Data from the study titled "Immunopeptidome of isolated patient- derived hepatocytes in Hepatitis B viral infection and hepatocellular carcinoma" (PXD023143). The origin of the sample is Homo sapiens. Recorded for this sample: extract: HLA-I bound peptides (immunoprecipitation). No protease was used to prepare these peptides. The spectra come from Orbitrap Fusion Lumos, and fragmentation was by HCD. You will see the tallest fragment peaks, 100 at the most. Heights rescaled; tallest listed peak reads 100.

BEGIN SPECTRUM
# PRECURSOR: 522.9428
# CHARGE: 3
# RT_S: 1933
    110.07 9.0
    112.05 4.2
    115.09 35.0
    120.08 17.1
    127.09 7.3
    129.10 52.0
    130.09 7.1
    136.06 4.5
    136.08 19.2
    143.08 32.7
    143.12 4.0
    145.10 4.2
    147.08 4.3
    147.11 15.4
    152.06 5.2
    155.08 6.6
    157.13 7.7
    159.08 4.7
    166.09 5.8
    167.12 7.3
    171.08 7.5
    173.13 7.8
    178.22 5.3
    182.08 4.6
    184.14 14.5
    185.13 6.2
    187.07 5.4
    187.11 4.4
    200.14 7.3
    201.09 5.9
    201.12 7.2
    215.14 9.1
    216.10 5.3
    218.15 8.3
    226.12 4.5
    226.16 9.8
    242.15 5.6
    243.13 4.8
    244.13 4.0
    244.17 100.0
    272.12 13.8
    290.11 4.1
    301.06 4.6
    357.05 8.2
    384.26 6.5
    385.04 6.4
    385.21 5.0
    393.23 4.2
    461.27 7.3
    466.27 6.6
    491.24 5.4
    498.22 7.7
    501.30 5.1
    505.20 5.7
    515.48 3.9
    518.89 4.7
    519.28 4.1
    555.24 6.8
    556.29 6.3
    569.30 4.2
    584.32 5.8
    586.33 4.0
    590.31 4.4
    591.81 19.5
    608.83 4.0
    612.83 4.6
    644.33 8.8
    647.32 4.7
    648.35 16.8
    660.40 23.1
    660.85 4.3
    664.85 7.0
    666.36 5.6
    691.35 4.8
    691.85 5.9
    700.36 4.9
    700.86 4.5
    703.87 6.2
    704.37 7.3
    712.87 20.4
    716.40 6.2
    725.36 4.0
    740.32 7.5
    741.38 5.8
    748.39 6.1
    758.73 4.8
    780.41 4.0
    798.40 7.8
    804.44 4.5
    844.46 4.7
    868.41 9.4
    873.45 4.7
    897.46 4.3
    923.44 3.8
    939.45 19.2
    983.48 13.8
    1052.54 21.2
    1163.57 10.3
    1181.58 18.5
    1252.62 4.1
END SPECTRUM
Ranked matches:
- AAELAKGQGPGEVDPK [confident, 99%]
PTMs: none | Formula: C67H111N19O24 | Calculated monoisotopic mass: 1565.8049 Da | Bond coverage: 11 of 15 | Organism: Homo sapiens | Precursor neutral mass: 1565.807 Da
What each peak is:
- 115.09: a2
- 129.10: y1-H2O
- 130.09: y1-NH3
- 143.08: b2
- 147.11: y1
- 226.16: y2-H2O
- 244.13: a3
- 244.17: y2
- 272.12: b3
- 385.21: b4
- 498.22: int PGEVD
- 556.29: y11++
- 569.30: y5-H2O
- 591.81: y12++
- 644.33: y6
- 648.35: y13++
- 703.87: y14-H2O++
- 704.37: y14-NH3++
- 712.87: y14++
- 741.38: y7
- 748.39: y15++
- 798.40: y8
- 983.48: y10